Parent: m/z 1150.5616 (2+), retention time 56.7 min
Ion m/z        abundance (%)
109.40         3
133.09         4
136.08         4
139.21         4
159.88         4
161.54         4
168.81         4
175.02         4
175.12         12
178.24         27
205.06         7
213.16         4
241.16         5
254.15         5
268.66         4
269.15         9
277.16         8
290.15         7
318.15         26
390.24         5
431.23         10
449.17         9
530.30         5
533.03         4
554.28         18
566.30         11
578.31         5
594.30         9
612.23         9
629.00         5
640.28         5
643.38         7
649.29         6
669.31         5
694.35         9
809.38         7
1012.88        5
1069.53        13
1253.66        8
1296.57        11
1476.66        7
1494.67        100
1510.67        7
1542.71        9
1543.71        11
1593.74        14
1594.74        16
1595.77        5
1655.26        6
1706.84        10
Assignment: M(+15.99)GILYLVPTPVGNMEDMTFR - firm, 99%
Modified residues: oxidation on M1; Monoisotopic mass: 2299.1051 Da; Matched intensity: 62%; Backbone bonds with an ion: 10 of 19; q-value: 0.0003; From protein: Ribosomal RNA small subunit methyltransferase I (rsmI, A0AAD1BHR2); Species: Prevotella intermedia; Observed mass: 2299.109 Da
Marked peaks: 1494.67 [y13] | 318.15 [b3] | 554.28 [y4] | 1594.74 [y14 isotope] | 1593.74 [y14] | 175.12 [y1] | 1296.57 [y11] | 566.30 [a5] | 431.23 [b4] | 1706.84 [y15] | 594.30 [b5] | 277.16 [internal LY] | 290.15 [a3] | 205.06 [b2] | 643.38 [b6-CH4SO] | 1476.66 [y13-H2O] | 640.28 [y11-NH3^2+] | 669.31 [y5] | 254.15 [b3-CH4SO] | 390.24 [internal ILY] | 530.30 [b5-CH4SO] | 213.16 [internal LV] | 136.08 [imm. Y]

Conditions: Organism of origin: Prevotella intermedia ATCC 25611 = DSM 20706. Experimental condition: strain: ATCC 25611. The proteins underwent trypsin digestion. MS/MS on Orbitrap Fusion Lumos, fragmentation by HCD.